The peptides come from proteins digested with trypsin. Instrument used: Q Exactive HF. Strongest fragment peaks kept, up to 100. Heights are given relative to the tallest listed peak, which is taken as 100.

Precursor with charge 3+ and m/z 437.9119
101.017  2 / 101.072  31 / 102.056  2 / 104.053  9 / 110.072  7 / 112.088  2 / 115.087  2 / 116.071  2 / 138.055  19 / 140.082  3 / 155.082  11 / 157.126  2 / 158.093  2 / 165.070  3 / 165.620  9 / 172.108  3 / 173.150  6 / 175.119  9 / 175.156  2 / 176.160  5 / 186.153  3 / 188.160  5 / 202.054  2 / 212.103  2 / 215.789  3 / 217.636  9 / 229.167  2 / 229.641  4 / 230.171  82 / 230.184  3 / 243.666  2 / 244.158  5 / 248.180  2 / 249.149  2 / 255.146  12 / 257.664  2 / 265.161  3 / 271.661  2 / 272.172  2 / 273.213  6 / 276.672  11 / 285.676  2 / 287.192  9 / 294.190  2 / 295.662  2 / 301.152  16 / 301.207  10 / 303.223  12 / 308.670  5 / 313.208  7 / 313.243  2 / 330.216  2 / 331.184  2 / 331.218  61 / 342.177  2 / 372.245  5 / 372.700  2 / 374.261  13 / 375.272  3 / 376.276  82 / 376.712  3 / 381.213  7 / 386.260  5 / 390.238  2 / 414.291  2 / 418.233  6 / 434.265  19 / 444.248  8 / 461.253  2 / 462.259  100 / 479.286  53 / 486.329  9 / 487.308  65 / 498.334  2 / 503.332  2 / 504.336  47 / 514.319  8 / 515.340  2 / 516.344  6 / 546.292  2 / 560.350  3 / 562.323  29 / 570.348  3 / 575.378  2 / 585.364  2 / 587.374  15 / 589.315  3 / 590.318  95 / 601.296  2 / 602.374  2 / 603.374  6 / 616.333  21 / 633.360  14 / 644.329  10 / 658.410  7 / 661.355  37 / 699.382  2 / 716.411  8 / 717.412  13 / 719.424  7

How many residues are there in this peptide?
7 residues in total.

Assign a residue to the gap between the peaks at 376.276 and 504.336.
Here the gap is 128.060, a match for glutamine (Q) with its residue mass of 128.059.

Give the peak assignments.
m/z 376.276: y1
m/z 504.336: y2
m/z 331.218: b1
m/z 462.259: b2
m/z 590.318: b3
m/z 661.355: b4
m/z 487.308: y2-NH3
m/z 244.158: y2-NH3++
m/z 587.374: y3-CH4SO
m/z 633.360: y3-H2O
m/z 658.410: y4-CH4SO
m/z 444.248: b2-H2O
m/z 644.329: b4-NH3
m/z 303.223: a1
m/z 434.265: a2
m/z 562.323: a3
m/z 101.072: imm. Q
m/z 104.053: imm. M
m/z 230.171: intact tag

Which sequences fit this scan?
(tmt)-TMQAM(ox)QK(tmt)
Estimated confidence: 0.99

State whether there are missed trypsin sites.
No.

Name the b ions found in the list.
b1, b2, b3 and b4.

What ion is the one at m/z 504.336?
m/z 504.336: y2, the last 2 residues (QK), charge 1+.

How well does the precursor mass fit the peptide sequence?
The theoretical value, m/z 437.9104, yields a relative error of +3.5 ppm.